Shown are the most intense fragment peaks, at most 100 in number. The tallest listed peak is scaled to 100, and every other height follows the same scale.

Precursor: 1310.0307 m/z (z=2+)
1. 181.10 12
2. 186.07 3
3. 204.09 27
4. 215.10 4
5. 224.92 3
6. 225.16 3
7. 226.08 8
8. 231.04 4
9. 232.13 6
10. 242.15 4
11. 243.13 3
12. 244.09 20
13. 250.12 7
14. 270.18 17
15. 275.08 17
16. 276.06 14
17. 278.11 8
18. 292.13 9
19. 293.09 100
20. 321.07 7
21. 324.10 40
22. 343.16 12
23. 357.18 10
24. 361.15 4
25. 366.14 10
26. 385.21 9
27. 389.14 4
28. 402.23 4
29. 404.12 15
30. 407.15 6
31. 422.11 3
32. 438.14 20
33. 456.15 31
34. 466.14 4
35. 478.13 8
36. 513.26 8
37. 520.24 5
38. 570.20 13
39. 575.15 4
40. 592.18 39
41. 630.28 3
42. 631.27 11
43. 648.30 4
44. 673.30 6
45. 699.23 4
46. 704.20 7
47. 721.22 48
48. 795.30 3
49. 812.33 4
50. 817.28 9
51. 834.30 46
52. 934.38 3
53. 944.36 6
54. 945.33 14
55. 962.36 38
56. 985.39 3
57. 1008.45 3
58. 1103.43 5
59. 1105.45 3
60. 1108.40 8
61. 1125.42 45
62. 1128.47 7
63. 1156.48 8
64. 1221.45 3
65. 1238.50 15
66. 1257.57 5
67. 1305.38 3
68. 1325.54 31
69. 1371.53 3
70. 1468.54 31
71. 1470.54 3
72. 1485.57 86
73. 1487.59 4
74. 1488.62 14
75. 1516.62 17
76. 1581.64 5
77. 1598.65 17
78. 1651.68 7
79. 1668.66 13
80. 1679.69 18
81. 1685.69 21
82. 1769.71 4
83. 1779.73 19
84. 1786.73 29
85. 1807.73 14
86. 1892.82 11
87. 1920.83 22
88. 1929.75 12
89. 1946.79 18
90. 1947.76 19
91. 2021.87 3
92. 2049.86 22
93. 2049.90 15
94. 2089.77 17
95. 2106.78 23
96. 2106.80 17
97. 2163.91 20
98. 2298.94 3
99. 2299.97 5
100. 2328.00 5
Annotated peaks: no ion series assigned
Best match: no confident match

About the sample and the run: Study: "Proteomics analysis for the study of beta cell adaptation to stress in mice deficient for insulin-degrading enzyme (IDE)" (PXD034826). The analysed material came from Mus musculus. Enzyme: trypsin. MS used: timsTOF. These are deconvoluted peaks, so an ion of higher charge, the precursor included, can appear at its 1+ m/z.